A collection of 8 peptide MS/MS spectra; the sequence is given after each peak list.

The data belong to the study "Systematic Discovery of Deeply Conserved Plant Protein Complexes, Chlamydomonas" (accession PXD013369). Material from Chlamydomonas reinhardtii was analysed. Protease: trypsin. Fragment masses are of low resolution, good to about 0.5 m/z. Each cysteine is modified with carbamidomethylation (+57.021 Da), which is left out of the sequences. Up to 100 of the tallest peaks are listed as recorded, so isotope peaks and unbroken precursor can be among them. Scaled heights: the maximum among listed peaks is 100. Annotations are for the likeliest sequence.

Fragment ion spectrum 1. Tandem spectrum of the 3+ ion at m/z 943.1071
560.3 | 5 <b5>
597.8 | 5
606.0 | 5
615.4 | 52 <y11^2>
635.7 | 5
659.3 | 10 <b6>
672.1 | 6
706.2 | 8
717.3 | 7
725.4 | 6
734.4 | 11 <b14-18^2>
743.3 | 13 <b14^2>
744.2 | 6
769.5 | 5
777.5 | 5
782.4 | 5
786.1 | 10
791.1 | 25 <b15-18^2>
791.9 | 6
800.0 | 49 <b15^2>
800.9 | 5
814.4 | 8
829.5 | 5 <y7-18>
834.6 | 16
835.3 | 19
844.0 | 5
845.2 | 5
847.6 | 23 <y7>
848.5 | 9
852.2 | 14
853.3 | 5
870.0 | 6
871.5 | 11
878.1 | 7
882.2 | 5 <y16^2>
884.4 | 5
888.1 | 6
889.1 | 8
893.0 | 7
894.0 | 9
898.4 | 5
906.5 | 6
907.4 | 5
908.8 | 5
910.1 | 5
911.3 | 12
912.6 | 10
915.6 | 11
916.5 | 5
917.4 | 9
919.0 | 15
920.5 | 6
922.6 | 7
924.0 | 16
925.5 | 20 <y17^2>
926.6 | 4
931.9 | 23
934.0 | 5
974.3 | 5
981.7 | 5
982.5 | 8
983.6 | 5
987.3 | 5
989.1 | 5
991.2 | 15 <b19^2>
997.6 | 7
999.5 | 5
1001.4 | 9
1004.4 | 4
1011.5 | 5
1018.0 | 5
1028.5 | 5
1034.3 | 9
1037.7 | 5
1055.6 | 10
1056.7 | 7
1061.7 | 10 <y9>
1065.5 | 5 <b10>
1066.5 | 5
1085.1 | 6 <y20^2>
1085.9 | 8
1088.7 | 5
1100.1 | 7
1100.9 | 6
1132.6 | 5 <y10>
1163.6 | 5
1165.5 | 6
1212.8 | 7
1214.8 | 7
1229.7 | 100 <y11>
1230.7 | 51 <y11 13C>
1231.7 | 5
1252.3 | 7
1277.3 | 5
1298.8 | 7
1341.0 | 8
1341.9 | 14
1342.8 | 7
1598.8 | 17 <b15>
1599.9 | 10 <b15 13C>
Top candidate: KACAEVGFDSFGTDLPADVSEEELLK, 99%
Elemental formula: C123H191N29O45S
Cleavages seen: 9 of 25
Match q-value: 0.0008
Order taken from the database: K1-E5, G7-D9, F11-D14, D18-V19, S20-K26

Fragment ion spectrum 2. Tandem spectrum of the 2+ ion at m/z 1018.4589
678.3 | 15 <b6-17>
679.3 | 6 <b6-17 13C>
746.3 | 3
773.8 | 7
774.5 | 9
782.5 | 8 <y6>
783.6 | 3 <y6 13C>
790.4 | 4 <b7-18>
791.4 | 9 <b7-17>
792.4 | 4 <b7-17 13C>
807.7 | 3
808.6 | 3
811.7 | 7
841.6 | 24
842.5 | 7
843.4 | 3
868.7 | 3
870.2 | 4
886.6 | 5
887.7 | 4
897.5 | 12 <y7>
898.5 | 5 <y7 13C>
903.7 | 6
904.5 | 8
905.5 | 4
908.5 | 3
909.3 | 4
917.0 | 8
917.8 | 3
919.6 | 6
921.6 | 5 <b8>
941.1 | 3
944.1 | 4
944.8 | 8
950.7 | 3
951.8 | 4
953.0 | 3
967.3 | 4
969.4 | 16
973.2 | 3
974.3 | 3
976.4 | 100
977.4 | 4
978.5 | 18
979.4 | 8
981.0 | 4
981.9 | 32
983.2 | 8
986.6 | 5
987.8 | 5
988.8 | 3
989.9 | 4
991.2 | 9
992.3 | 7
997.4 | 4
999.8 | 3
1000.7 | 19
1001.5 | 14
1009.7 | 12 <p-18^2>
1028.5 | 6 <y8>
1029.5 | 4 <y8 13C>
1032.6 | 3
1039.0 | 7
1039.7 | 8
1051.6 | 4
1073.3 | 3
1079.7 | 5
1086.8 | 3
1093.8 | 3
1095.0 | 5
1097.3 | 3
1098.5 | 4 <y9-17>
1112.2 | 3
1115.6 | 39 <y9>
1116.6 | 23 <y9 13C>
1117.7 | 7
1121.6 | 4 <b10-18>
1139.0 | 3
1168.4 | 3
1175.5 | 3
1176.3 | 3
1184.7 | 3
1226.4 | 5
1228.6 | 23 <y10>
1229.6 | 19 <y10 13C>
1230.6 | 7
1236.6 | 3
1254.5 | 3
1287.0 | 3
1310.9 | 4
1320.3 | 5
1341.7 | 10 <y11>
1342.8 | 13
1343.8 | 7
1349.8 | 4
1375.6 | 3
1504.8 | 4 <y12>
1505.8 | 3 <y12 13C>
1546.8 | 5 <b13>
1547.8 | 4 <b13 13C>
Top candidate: QTTSNYIISMDYEDLSR, 99%
Elemental formula: C86H134N22O33S
Cleavages seen: 8 of 16
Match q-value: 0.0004
Order taken from the database: Q1-N5, Y12-E13, D14-R17

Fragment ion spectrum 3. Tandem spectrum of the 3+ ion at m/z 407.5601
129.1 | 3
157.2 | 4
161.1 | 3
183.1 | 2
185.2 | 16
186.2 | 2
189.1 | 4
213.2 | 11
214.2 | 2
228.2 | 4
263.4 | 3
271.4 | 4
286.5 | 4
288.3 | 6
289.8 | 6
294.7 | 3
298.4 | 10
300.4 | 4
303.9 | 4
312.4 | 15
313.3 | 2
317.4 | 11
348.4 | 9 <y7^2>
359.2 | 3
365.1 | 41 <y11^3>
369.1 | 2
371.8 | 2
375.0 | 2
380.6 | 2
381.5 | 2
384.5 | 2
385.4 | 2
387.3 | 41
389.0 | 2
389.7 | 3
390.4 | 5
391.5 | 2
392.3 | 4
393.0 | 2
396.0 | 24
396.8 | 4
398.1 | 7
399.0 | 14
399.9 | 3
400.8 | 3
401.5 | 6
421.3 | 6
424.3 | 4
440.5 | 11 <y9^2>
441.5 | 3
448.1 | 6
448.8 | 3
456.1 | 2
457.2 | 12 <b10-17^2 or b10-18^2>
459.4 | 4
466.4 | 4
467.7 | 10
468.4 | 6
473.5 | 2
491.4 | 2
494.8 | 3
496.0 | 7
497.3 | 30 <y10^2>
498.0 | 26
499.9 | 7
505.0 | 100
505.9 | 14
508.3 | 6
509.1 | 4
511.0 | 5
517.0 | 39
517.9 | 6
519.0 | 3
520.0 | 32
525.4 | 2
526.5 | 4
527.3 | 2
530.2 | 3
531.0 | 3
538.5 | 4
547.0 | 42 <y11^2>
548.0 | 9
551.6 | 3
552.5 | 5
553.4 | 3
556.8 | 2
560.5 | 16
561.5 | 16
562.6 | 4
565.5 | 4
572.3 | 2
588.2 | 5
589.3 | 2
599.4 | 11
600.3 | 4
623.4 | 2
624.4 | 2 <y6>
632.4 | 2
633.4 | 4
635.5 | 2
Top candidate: GAVNALAVHPSGK, 90%
Elemental formula: C53H89N17O16
Cleavages seen: 5 of 12
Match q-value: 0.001
Order taken from the database: G1-A2, A5-L6, V8-K13

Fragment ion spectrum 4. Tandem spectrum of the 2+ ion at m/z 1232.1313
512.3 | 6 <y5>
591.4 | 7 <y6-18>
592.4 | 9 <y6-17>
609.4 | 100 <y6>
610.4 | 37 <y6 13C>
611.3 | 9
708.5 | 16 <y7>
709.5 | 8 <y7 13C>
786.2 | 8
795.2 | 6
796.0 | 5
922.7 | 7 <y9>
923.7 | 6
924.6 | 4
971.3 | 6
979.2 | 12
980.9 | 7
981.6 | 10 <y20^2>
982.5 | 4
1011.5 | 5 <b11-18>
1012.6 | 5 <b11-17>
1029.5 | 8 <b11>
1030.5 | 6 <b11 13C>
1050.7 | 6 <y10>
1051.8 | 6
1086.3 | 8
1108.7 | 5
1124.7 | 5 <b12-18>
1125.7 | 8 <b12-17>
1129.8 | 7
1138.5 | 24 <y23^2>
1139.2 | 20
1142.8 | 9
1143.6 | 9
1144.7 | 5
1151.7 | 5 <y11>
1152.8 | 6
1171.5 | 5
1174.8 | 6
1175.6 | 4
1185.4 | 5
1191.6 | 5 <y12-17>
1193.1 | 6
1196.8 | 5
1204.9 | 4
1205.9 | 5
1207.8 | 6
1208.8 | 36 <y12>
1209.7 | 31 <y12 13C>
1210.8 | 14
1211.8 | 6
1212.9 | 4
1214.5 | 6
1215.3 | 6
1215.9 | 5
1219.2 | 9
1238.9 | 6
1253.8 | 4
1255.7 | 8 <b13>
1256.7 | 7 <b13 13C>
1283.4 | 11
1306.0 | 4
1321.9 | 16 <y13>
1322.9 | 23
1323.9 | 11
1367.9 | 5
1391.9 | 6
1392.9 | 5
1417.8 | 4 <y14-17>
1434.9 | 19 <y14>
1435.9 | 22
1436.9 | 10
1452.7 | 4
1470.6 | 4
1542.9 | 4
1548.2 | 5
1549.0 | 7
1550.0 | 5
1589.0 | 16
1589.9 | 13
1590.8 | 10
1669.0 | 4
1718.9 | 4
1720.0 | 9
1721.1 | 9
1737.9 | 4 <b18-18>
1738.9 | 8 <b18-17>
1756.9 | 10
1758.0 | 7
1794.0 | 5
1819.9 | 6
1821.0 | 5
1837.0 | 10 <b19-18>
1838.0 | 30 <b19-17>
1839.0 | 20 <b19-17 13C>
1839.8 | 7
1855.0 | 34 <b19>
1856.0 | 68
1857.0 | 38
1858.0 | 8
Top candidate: TSPTDDGAGNIIIGTQTIVPPGNPK, 99%
Elemental formula: C106H175N29O38
Cleavages seen: 11 of 24
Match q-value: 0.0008
Order taken from the database: T1-S2, P3-D5, D6-I11, T17-I18, P21-K25

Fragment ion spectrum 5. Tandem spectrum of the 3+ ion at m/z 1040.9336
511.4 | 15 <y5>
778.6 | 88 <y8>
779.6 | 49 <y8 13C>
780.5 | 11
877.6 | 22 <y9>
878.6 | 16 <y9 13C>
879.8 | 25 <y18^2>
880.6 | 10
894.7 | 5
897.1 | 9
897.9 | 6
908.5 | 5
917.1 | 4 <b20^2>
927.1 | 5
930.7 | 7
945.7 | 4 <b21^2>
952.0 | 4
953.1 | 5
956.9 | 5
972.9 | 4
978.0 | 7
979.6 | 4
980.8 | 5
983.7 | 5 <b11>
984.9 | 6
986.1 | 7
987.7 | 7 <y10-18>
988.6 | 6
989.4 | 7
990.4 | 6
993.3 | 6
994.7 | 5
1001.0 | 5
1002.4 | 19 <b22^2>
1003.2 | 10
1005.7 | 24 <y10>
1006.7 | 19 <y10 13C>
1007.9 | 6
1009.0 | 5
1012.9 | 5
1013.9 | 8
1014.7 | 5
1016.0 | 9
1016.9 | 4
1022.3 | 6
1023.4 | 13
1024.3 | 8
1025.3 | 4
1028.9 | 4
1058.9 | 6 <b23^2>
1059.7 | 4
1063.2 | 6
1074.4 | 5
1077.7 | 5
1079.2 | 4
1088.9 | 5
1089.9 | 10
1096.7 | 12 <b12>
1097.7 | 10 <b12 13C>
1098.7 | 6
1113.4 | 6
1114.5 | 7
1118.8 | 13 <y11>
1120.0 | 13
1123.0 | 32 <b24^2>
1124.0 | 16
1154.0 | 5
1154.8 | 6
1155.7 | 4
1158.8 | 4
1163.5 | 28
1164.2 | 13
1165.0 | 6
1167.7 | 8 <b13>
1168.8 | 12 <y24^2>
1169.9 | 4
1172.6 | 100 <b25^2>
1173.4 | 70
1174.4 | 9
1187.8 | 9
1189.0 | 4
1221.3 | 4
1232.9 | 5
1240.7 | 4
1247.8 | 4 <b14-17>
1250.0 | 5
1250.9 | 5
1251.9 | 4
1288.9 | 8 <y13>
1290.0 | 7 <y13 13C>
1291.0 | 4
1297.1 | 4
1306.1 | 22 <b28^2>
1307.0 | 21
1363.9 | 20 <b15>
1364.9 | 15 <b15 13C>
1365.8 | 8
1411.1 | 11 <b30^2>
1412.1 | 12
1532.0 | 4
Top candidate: LAGTAGKGEPTIAPVPGTTLGLLQVPGLPLGPK, 90%
Elemental formula: C143H242N36O41
Cleavages seen: 13 of 32
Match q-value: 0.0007
Order taken from the database: L1-E9, P10-T11, P14-V15, P16-L20, P26-L28, P29-L30, G31-K33

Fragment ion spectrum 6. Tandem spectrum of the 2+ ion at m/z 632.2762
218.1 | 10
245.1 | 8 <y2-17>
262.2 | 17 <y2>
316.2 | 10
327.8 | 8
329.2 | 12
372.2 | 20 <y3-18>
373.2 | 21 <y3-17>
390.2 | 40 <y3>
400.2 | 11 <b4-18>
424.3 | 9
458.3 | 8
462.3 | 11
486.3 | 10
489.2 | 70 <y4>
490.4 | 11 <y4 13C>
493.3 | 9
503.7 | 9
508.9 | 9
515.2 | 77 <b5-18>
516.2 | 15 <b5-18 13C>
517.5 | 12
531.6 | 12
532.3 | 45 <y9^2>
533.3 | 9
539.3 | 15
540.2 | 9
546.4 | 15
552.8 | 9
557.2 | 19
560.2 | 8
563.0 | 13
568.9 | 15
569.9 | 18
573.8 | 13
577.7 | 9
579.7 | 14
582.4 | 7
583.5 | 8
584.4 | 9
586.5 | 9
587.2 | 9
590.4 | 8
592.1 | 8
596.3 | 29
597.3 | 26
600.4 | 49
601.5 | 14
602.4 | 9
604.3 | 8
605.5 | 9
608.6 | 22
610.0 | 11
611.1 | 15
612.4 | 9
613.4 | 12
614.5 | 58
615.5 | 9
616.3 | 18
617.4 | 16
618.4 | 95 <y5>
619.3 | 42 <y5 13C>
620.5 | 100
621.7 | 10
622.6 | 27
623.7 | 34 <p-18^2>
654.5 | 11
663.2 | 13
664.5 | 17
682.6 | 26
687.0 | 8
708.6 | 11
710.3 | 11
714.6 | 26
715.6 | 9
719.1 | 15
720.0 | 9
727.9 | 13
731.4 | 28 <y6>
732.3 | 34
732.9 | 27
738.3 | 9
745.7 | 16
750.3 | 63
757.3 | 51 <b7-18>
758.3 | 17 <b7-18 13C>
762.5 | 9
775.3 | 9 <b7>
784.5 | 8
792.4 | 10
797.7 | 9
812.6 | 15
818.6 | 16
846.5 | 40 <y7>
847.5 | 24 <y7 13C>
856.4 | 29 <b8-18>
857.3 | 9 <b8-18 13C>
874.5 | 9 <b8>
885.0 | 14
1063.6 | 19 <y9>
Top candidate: EAGCDLEVQDK, 99%
Elemental formula: C50H82N14O22S
Cleavages seen: 7 of 10
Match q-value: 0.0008
Order taken from the database: E1-A2, G3-C4, D10-K11

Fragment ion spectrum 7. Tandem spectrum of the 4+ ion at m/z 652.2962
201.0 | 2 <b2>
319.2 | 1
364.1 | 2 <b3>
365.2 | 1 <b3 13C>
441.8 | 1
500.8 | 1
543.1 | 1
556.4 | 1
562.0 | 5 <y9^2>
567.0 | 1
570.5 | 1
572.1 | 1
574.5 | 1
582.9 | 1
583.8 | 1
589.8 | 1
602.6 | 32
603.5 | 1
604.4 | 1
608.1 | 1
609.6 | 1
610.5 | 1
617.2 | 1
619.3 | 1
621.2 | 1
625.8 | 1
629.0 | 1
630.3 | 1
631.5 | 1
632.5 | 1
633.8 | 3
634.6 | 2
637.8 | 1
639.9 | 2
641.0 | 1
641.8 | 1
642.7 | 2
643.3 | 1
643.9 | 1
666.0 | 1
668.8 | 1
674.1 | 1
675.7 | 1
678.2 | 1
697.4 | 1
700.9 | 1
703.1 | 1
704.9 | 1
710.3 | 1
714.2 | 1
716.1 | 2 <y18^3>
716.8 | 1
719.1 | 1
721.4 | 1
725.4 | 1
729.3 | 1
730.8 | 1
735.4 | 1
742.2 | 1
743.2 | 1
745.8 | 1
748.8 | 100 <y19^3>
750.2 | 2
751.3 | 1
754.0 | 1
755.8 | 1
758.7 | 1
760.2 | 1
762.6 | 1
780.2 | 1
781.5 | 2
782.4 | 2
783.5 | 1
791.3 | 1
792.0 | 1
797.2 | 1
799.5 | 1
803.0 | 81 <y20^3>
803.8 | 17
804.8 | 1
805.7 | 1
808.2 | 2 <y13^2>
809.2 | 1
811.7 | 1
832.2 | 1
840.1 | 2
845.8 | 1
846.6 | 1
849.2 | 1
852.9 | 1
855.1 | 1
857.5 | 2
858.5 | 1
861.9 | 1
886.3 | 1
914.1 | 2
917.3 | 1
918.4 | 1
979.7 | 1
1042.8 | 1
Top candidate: AEYPGMMIVDYTLAHCVEDHVR, 90%
Elemental formula: C113H172N30O35S3
Cleavages seen: 5 of 21
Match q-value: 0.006
Order taken from the database: A1-E2, G5-V9, D10-L13, A14-R22

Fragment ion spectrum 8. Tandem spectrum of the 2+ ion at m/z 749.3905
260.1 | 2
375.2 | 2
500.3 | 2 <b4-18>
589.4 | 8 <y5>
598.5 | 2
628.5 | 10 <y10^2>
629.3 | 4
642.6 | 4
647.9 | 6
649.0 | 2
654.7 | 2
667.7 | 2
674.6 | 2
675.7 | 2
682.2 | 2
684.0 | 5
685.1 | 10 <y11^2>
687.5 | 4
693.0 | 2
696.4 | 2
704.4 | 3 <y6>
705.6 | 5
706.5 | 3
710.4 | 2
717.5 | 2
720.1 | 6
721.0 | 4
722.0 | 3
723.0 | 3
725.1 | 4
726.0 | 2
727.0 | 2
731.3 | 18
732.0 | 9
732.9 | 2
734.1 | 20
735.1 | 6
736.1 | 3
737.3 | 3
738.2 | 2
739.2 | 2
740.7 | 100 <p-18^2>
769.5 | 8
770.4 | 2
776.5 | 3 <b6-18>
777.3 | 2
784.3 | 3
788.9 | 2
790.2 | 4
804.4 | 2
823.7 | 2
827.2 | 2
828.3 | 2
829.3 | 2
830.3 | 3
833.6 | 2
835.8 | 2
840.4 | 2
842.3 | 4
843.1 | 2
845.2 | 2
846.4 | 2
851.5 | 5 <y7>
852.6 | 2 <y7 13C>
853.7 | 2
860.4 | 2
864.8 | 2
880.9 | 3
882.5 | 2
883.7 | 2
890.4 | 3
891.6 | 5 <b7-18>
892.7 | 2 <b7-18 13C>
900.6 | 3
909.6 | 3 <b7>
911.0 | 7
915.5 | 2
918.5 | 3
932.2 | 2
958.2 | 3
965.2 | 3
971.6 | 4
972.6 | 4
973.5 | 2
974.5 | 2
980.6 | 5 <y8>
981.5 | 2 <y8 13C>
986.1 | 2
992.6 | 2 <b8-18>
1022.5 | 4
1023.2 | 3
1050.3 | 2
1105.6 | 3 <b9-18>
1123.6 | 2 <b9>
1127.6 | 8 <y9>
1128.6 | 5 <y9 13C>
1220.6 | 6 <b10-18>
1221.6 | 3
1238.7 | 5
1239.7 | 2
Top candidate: EIKFEFDTIDKL, 99%
Elemental formula: C70H108N14O22
Cleavages seen: 8 of 11
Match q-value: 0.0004
Order taken from the database: T8-I9, D10-L12